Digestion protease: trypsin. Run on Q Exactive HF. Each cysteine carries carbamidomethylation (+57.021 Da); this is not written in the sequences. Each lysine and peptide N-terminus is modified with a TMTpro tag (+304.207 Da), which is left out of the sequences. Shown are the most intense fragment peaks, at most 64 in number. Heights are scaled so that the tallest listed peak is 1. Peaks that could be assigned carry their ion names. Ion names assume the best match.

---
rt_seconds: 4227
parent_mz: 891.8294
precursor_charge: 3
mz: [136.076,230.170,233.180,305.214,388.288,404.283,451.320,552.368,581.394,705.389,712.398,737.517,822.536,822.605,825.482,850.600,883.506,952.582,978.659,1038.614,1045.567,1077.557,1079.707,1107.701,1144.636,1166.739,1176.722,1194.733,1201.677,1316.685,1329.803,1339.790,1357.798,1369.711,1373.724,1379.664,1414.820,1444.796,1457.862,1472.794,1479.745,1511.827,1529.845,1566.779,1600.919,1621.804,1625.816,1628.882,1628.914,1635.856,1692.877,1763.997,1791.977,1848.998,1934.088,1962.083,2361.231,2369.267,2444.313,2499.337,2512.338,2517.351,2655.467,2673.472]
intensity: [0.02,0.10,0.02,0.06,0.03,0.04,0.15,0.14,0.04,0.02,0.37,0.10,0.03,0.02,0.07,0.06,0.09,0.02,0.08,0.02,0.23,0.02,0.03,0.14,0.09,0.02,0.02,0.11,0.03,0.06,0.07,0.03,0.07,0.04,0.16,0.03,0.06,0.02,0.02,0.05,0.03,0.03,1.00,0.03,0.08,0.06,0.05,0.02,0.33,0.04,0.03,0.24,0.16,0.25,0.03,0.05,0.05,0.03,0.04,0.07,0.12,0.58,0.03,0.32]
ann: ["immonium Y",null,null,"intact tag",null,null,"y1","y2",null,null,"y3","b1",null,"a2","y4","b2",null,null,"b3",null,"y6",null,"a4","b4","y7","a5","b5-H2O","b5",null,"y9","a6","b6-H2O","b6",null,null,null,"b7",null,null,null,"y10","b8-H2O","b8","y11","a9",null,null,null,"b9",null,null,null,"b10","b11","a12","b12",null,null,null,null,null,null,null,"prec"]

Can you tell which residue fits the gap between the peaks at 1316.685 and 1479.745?
The distance between the peaks is 163.060, which fits the residue mass of tyrosine (Y), 163.063.

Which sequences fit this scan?
KIQESYGDVYGICTK
Certainty: 0.99

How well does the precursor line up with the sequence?
The calculated value is m/z 891.8295, and the resulting error is -0.1 ppm.

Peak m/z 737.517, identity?
The identity of the m/z 737.517 peak is b1: the first residue (K), charge 1+.

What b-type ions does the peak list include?
b1, b2, b3, b4, b5, b6, b7, b8, b9, b10, b11 and b12.

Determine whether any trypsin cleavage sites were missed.
The sequence shows 1: after K1.